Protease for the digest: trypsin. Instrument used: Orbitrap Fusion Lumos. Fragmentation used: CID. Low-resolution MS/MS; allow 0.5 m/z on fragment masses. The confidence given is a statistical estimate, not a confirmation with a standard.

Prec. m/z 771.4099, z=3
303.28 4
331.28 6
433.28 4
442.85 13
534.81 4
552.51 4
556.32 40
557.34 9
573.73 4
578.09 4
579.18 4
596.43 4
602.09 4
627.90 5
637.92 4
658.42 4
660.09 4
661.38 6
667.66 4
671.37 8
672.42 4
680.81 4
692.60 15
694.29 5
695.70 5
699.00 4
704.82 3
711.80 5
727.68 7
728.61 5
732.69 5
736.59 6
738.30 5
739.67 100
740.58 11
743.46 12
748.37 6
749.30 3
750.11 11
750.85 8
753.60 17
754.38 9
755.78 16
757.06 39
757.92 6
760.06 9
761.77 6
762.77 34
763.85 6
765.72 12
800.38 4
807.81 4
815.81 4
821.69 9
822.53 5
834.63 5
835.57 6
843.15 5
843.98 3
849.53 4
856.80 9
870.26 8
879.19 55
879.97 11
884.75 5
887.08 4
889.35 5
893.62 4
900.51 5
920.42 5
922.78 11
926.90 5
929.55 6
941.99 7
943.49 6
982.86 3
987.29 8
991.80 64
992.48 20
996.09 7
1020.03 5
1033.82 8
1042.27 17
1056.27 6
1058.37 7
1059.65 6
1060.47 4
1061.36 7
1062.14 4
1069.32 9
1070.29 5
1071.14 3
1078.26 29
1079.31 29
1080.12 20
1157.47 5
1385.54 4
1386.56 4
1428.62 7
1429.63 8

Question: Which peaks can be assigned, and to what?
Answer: {"a1": 303.28, "b1": 331.28, "b4^2": 442.85, "y4": 556.32, "y4 13C": 557.34, "b8^2": 627.90, "y5": 671.37, "y5 13C": 672.42, "b9^2": 692.60, "b10^2": 757.06, "parent-H2O^3": 765.72, "y6": 800.38, "b11^2": 821.69, "b12^2": 879.19, "y13^2": 893.62, "b13^2": 922.78, "y15^2": 991.80, "b14^2": 996.09, "y8": 1058.37, "b15^2": 1069.32, "y9": 1157.47, "y12": 1428.62}

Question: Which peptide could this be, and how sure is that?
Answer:
#1 [+229.1629]-TPVK[+229.1629]PSSVEEEDSFFR (prob. 99%)